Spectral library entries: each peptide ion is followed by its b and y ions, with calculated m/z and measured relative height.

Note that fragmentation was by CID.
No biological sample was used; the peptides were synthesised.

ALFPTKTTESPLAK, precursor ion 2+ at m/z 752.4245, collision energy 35
> 218.150, 1 [y2]
> 331.234, 2 [y3]
> 332.197, 4 [b3]
> 373.208, 1 [y7^2+]
> 380.224, 1 [b7^2+]
> 428.287, 10 [y4]
> 429.250, 3 [b4]
> 430.747, 1 [b8^2+]
> 487.779, 8 [y9^2+]
> 495.269, 2 [b9^2+]
> 515.319, 19 [y5]
> 530.297, 3 [b5]
> 538.785, 5 [b10^2+]
> 586.830, 100 [y11^2+]
> 587.311, 100 [b11^2+]
> 643.853, 2 [b12^2+]
> 644.361, 5 [y6]
> 658.392, 7 [b6]
> 660.364, 82 [y12^2+]
> 679.372, 2 [b13^2+]
> 716.906, 6 [y13^2+]
> 745.409, 15 [y7]
> 759.440, 1 [b7]
> 846.457, 28 [y8]
> 860.488, 2 [b8]
> 974.552, 8 [y9]
> 989.530, 13 [b9]
> 1075.599, 8 [y10]
> 1076.562, 9 [b10]
> 1172.652, 44 [y11]
> 1173.615, 22 [b11]
> 1286.699, 4 [b12]
> 1319.721, 3 [y12]
> 1357.736, 6 [b13]
> 1432.805, 1 [y13]

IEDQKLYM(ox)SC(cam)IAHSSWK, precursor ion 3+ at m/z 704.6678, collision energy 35
> 243.134, 12 [b2]
> 254.132, 1 [y4^2+]
> 322.661, 2 [y5^2+]
> 333.192, 4 [y2]
> 358.161, 7 [b3]
> 358.180, 7 [y6^2+]
> 364.203, 1 [b6^2+]
> 420.224, 5 [y3]
> 486.219, 7 [b4]
> 507.256, 16 [y4]
> 519.252, 4 [b8^2+]
> 538.253, 9 [y9^2+]
> 562.768, 5 [b9^2+]
> 611.771, 19 [y10^2+]
> 614.314, 10 [b5]
> 644.315, 20 [y5]
> 693.302, 41 [y11^2+]
> 699.326, 2 [b11^2+]
> 715.352, 21 [y6]
> 727.398, 9 [b6]
> 734.844, 4 [b12^2+]
> 749.844, 16 [y12^2+]
> 803.374, 8 [b13^2+]
> 813.892, 15 [y13^2+]
> 828.436, 15 [y7]
> 846.890, 8 [b14^2+]
> 877.921, 22 [y14^2+]
> 890.406, 12 [b15^2+]
> 890.462, 12 [b7]
> 935.435, 100 [y15^2+]
> 983.445, 15 [b16^2+]
> 988.467, 7 [y8]
> 999.956, 25 [y16^2+]
> 1037.497, 4 [b8]
> 1075.499, 8 [y9]
> 1124.529, 2 [b9]
> 1222.534, 2 [y10]
> 1284.560, 2 [b10]
> 1385.598, 1 [y11]
> 1397.644, 1 [b11]
> 1468.681, 1 [b12]
> 1498.682, 1 [y12]

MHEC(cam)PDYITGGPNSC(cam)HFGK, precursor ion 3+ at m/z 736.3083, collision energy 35
> 269.107, 53 [b2]
> 328.120, 1 [b5^2+]
> 351.203, 28 [y3]
> 368.166, 3 [y6^2+]
> 385.633, 5 [b6^2+]
> 398.149, 28 [b3]
> 425.187, 6 [y7^2+]
> 467.165, 28 [b7^2+]
> 473.714, 45 [y8^2+]
> 488.262, 13 [y4]
> 502.224, 34 [y9^2+]
> 523.707, 13 [b8^2+]
> 530.735, 52 [y10^2+]
> 558.180, 26 [b4]
> 574.231, 35 [b9^2+]
> 581.259, 58 [y11^2+]
> 602.742, 5 [b10^2+]
> 631.252, 14 [b11^2+]
> 637.801, 15 [y12^2+]
> 648.292, 26 [y5]
> 679.779, 8 [b12^2+]
> 719.333, 69 [y13^2+]
> 736.800, 1 [b13^2+]
> 770.260, 43 [b6]
> 776.846, 8 [y14^2+]
> 780.316, 9 [b14^2+]
> 825.372, 78 [y15^2+]
> 849.367, 16 [y7]
> 905.388, 100 [y16^2+]
> 933.323, 66 [b7]
> 946.420, 54 [y8]
> 1002.395, 39 [b17^2+]
> 1003.441, 49 [y9]
> 1030.906, 14 [b18^2+]
> 1046.407, 52 [b8]
> 1060.463, 80 [y10]
> 1147.455, 15 [b9]
> 1161.511, 53 [y11]
> 1204.476, 11 [b10]
> 1261.498, 16 [b11]
> 1274.595, 7 [y12]
> 1358.550, 1 [b12]
> 1437.658, 4 [y13]
> 1559.625, 1 [b14]
> 1649.738, 1 [y15]

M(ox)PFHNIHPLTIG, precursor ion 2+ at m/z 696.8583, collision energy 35
> 245.095, 4 [b2]
> 290.171, 7 [y3]
> 319.187, 2 [y6^2+]
> 392.164, 9 [b3]
> 403.255, 4 [y4]
> 432.751, 2 [y8^2+]
> 447.208, 13 [b7^2+]
> 495.734, 10 [b8^2+]
> 500.308, 88 [y5]
> 501.280, 21 [y9^2+]
> 529.223, 15 [b4]
> 552.276, 56 [b9^2+]
> 574.814, 52 [y10^2+]
> 602.800, 73 [b10^2+]
> 623.341, 16 [y11^2+]
> 637.367, 30 [y6]
> 643.266, 16 [b5]
> 659.342, 100 [b11^2+]
> 750.451, 7 [y7]
> 756.350, 19 [b6]
> 864.494, 10 [y8]
> 893.409, 100 [b7]
> 990.461, 1 [b8]
> 1001.553, 20 [y9]
> 1103.546, 9 [b9]
> 1148.621, 4 [y10]
> 1204.593, 4 [b10]
> 1245.674, 1 [y11]
> 1317.677, 1 [b11]

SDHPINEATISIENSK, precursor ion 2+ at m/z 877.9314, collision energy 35
> 340.125, 20 [b3]
> 348.188, 6 [y3]
> 437.178, 3 [b4]
> 477.230, 9 [y4]
> 483.220, 3 [b9^2+]
> 546.283, 3 [y10^2+]
> 550.262, 8 [b5]
> 583.278, 1 [b11^2+]
> 590.314, 10 [y5]
> 603.304, 3 [y11^2+]
> 639.820, 1 [b12^2+]
> 664.305, 13 [b6]
> 677.346, 38 [y6]
> 704.341, 1 [b13^2+]
> 708.372, 22 [y13^2+]
> 776.902, 71 [y14^2+]
> 790.430, 20 [y7]
> 793.348, 12 [b7]
> 804.879, 5 [b15^2+]
> 834.415, 10 [y15^2+]
> 864.385, 11 [b8]
> 891.478, 19 [y8]
> 962.515, 23 [y9]
> 965.432, 7 [b9]
> 1078.516, 23 [b10]
> 1091.558, 15 [y10]
> 1165.548, 7 [b11]
> 1205.601, 28 [y11]
> 1278.632, 10 [b12]
> 1318.685, 11 [y12]
> 1407.675, 11 [b13]
> 1415.738, 100 [y13]
> 1521.718, 4 [b14]
> 1552.797, 1 [y14]
> 1608.750, 5 [b15]

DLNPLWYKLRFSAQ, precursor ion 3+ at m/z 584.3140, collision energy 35
> 218.114, 1 [y2]
> 229.118, 19 [b2]
> 304.661, 1 [y5^2+]
> 305.146, 1 [y3]
> 343.161, 11 [b3]
> 361.203, 1 [y6^2+]
> 425.251, 1 [y7^2+]
> 440.214, 1 [b4]
> 452.214, 1 [y4]
> 506.782, 4 [y8^2+]
> 515.771, 1 [b8^2+]
> 553.298, 2 [b5]
> 599.822, 5 [y9^2+]
> 608.315, 1 [y5]
> 650.364, 1 [b10^2+]
> 656.364, 2 [y10^2+]
> 704.890, 100 [y11^2+]
> 721.399, 2 [y6]
> 723.898, 1 [b11^2+]
> 739.377, 3 [b6]
> 761.912, 87 [y12^2+]
> 767.414, 6 [b12^2+]
> 802.933, 11 [b13^2+]
> 818.454, 1 [y13^2+]
> 849.494, 1 [y7]
> 902.441, 1 [b7]
> 1012.557, 1 [y8]
> 1030.536, 1 [b8]
> 1143.620, 1 [b9]
> 1198.637, 1 [y9]

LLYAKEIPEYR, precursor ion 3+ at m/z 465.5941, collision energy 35
> 175.119, 1 [y1]
> 227.175, 10 [b2]
> 282.642, 17 [y4^2+]
> 295.189, 1 [b5^2+]
> 338.182, 2 [y2]
> 339.184, 1 [y5^2+]
> 359.710, 1 [b6^2+]
> 390.239, 2 [b3]
> 416.252, 5 [b7^2+]
> 503.272, 3 [y8^2+]
> 529.300, 1 [b9^2+]
> 564.278, 12 [y4]
> 584.803, 100 [y9^2+]
> 589.371, 1 [b5]
> 641.346, 7 [y10^2+]
> 677.362, 1 [y5]
> 718.413, 2 [b6]
> 806.404, 1 [y6]
> 831.497, 5 [b7]
> 934.499, 1 [y7]

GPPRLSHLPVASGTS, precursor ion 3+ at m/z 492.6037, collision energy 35
> 155.081, 1 [b2]
> 207.098, 2 [y2]
> 252.134, 1 [b3]
> 261.163, 1 [b5^2+]
> 264.119, 1 [y3]
> 351.151, 3 [y4]
> 373.209, 15 [b7^2+]
> 408.235, 1 [b4]
> 422.188, 4 [y5]
> 429.751, 100 [b8^2+]
> 434.730, 1 [y9^2+]
> 478.246, 3 [y10^2+]
> 478.277, 3 [b9^2+]
> 521.257, 1 [y6]
> 521.319, 1 [b5]
> 527.811, 10 [b10^2+]
> 534.788, 1 [y11^2+]
> 563.330, 23 [b11^2+]
> 606.846, 22 [b12^2+]
> 608.352, 4 [b6]
> 618.309, 2 [y7]
> 635.357, 17 [b13^2+]
> 661.365, 1 [y13^2+]
> 685.881, 90 [b14^2+]
> 731.393, 1 [y8]
> 745.410, 5 [b7]
> 858.494, 8 [b8]
> 868.452, 1 [y9]
> 1054.616, 1 [b10]

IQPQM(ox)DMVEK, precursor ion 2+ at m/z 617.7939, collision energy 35
> 242.150, 19 [b2]
> 276.155, 1 [y2]
> 311.149, 1 [y5^2+]
> 339.203, 1 [b3]
> 375.224, 1 [y3]
> 448.696, 1 [y7^2+]
> 467.261, 1 [b4]
> 497.223, 75 [y8^2+]
> 506.264, 1 [y4]
> 561.252, 2 [y9^2+]
> 729.324, 1 [b6]
> 768.327, 1 [y6]
> 860.364, 1 [b7]
> 896.385, 1 [y7]
> 959.432, 1 [b8]
> 993.438, 100 [y8]
> 1088.475, 1 [b9]

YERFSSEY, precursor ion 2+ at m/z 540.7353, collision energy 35
> 182.081, 29 [y1]
> 293.113, 21 [b2]
> 311.124, 3 [y2]
> 385.677, 2 [b6^2+]
> 394.682, 1 [y6^2+]
> 398.156, 5 [y3]
> 449.214, 14 [b3]
> 450.198, 33 [b7^2+]
> 459.204, 2 [y7^2+]
> 485.188, 2 [y4]
> 596.283, 7 [b4]
> 632.256, 7 [y5]
> 683.315, 16 [b5]
> 770.347, 19 [b6]
> 788.357, 20 [y6]
> 899.389, 100 [b7]
> 917.400, 3 [y7]

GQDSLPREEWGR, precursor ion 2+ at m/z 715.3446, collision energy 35
> 232.140, 1 [y2]
> 301.114, 1 [b3]
> 377.696, 1 [b7^2+]
> 388.146, 1 [b4]
> 416.707, 1 [y6^2+]
> 418.220, 18 [y3]
> 442.217, 1 [b8^2+]
> 465.233, 5 [y7^2+]
> 501.230, 1 [b5]
> 506.738, 1 [b9^2+]
> 521.775, 3 [y8^2+]
> 547.262, 6 [y4]
> 565.291, 100 [y9^2+]
> 598.283, 1 [b6]
> 622.805, 7 [y10^2+]
> 628.289, 1 [b11^2+]
> 676.305, 4 [y5]
> 686.834, 1 [y11^2+]
> 754.384, 2 [b7]
> 832.406, 1 [y6]
> 883.427, 6 [b8]
> 929.459, 2 [y7]
> 1012.469, 18 [b9]
> 1042.543, 1 [y8]
> 1129.575, 1 [y9]
> 1198.549, 2 [b10]
> 1244.602, 1 [y10]
> 1255.570, 3 [b11]